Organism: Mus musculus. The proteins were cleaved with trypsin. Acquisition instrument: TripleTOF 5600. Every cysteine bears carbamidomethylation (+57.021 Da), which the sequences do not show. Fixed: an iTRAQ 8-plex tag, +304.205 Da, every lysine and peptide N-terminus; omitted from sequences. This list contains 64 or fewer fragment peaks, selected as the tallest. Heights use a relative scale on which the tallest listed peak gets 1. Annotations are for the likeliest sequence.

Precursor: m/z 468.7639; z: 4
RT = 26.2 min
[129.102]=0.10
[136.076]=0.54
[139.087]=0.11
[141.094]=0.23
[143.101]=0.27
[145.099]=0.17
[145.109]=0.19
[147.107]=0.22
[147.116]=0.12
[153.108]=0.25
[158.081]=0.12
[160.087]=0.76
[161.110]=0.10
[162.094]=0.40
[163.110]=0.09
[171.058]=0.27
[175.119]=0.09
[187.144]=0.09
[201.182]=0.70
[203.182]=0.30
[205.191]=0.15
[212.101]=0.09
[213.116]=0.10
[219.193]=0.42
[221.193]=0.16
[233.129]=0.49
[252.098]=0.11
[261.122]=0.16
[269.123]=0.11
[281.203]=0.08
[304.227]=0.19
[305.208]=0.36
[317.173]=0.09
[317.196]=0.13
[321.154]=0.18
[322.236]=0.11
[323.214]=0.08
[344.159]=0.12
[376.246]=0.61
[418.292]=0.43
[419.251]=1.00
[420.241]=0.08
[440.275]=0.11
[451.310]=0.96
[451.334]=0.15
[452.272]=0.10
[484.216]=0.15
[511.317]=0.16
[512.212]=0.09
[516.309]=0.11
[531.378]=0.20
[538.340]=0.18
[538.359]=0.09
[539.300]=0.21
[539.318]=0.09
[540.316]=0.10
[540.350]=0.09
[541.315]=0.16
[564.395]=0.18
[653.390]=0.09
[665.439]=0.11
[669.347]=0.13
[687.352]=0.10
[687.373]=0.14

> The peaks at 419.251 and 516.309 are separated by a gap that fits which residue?
The difference is 97.058, which corresponds to proline (P), residue mass 97.053.

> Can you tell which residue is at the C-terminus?
Lysine [K].

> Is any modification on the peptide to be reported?
No modification to report.

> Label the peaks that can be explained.
y1 at 451.31, y2 at 564.40, y3 at 665.44, b1 at 419.25, b2 at 516.31, b4 at 687.37, b4-H2O at 669.35, internal-PNG at 269.12, imm Y at 136.08, tag ion at 305.21

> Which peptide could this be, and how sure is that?
1) NPNGPYPYTLK, probability 99%

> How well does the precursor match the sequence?
Taking 468.7673 as the calculated m/z, the error equals -7.3 ppm.

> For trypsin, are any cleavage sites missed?
The peptide contains none.